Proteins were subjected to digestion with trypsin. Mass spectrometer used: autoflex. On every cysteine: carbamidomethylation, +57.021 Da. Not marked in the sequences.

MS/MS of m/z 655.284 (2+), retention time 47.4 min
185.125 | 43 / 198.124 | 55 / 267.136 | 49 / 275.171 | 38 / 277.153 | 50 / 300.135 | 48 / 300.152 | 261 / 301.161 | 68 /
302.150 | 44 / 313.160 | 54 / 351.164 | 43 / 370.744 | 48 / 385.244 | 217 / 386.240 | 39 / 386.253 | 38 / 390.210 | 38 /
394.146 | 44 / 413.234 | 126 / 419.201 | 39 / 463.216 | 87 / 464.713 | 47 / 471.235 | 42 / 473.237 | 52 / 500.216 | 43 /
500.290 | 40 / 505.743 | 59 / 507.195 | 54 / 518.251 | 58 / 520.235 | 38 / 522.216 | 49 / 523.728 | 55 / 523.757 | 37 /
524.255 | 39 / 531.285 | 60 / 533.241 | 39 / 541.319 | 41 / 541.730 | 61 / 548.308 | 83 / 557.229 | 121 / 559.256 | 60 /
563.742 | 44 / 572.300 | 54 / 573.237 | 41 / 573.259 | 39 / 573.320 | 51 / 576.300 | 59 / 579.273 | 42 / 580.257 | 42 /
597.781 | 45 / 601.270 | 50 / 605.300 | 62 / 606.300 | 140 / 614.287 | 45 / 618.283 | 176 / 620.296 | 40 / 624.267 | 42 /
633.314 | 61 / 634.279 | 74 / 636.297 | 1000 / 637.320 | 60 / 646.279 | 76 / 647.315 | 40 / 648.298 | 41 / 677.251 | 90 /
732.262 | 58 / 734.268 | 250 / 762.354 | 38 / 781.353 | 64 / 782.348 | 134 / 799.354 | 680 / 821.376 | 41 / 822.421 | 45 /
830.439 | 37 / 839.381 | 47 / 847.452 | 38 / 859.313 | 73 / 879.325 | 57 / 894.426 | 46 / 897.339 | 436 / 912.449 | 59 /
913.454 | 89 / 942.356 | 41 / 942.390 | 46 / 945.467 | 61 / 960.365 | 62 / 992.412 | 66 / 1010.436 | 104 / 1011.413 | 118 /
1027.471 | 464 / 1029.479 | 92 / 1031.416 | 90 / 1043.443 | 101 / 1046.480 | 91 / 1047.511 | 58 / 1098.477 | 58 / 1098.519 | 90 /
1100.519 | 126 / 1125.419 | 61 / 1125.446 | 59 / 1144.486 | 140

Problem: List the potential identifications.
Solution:
#1 LADLYGS(ph)KDTF: very strong

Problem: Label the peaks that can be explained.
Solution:
m/z 185.125: b2
m/z 267.136: y2
m/z 277.153: int. LY
m/z 300.152: b3
m/z 385.244: a4
m/z 413.234: b4
m/z 463.216: int. ADLY
m/z 464.713: b8++
m/z 473.237: b9-H3PO4++
m/z 522.216: b9++
m/z 523.757: b10-H3PO4++
m/z 524.255: b10-H3PO4++ M+1
m/z 548.308: a5
m/z 563.742: b10-H2O++
m/z 576.300: b5
m/z 579.273: y5-H3PO4
m/z 606.300: precursor-H3PO4++
m/z 633.314: b6
m/z 636.297: y6-H3PO4
m/z 646.279: precursor-H2O++
m/z 677.251: y5
m/z 734.268: y6
m/z 799.354: y7-H3PO4
m/z 830.439: b8-H3PO4
m/z 879.325: y7-H2O
m/z 897.339: y7
m/z 912.449: y8-H3PO4
m/z 945.467: b9-H3PO4
m/z 992.412: y8-H2O
m/z 1010.436: y8
m/z 1027.471: y9-H3PO4
m/z 1043.443: b9
m/z 1098.519: y10-H3PO4
m/z 1125.446: y9
m/z 1144.486: b10

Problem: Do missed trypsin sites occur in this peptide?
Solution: The missed-cleavage count is 1, with no cut after K8.

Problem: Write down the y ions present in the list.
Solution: y2, y5, y6, y7, y8 and y9.